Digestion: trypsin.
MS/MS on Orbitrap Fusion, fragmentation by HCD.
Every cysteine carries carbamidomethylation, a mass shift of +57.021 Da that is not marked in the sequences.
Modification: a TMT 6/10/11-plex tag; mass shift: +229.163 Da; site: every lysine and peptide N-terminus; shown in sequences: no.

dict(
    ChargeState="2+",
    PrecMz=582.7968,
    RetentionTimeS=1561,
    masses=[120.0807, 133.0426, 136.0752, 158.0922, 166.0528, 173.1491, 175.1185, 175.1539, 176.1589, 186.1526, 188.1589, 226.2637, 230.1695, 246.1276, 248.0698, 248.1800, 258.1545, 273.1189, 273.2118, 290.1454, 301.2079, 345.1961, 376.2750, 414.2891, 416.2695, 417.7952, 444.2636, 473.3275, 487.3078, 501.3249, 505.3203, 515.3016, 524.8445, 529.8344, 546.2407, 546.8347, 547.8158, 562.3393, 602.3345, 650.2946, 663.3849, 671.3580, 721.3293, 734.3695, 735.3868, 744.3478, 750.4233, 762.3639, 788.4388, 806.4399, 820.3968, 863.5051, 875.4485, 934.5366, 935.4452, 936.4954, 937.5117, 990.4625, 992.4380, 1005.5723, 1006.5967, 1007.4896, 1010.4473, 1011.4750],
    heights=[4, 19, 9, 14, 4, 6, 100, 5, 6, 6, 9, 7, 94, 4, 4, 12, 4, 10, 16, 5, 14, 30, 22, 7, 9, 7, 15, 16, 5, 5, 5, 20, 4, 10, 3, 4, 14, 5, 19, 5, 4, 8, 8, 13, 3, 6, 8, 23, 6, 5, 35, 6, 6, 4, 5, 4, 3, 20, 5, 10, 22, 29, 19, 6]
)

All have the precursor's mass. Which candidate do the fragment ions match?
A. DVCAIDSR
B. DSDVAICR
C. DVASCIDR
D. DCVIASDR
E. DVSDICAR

Which one? C, DVASCIDR. The matched b and y ions number 6 for A, 4 for B, 11 for C, 6 for D and 6 for E.

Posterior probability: 99%
Explained peaks:
133.0426 immonium C(cam)
158.0922 y1-17
175.1185 y1
230.1695 whole tag
248.0698 internal SC
273.1189 y2-17
290.1454 y2
345.1961 b1
416.2695 a2
444.2636 b2
487.3078 a3
515.3016 b3
602.3345 b4
650.2946 y5
721.3293 y6
734.3695 a5
744.3478 b5-18
762.3639 b5
820.3968 y7
875.4485 b6